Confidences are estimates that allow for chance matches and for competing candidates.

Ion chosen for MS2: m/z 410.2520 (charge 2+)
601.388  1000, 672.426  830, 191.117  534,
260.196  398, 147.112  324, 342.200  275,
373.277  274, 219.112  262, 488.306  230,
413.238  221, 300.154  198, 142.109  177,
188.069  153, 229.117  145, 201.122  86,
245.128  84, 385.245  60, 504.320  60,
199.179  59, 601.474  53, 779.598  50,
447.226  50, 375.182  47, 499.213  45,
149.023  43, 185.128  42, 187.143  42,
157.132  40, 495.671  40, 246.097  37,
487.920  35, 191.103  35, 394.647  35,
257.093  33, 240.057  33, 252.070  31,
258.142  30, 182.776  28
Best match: FAIDIIK
Reliability: 0.99
Modified residues: none
Formula: C40H66N8O10
Error: -0.9 ppm
Cleavages seen: 6 of 6
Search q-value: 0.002
Assigned peaks: y(1) 147.112 | internal-AI-CO 157.132 | internal-AI 185.128 | a(2) 191.117 | internal-ID-CO 201.122 | b(2) 219.112 | internal-ID 229.117 | y(2) 260.196 | internal-AID 300.154 | internal-IDI 342.200 | y(3) 373.277 | internal-AIDI 413.238 | b(4) 447.226 | y(4) 488.306 | y(5) 601.388 | y(6) 672.426

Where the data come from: Sample organism: Homo sapiens. Recorded for this sample: strain: HCT116; material: cells; treatment: doxorubicin and biotin; dose: doxorubicin 1 µM; biotin 50 µM; time: 24 h; medium: McCoy's 5A with dialyzed FBS; extract: streptavidin enrichment of biotinylated proteins. Digestion was done with trypsin. The mass spectrometer used for acquisition was Q Exactive. Processing: isotope clusters collapsed and converted to charge 1; other peaks left as measured.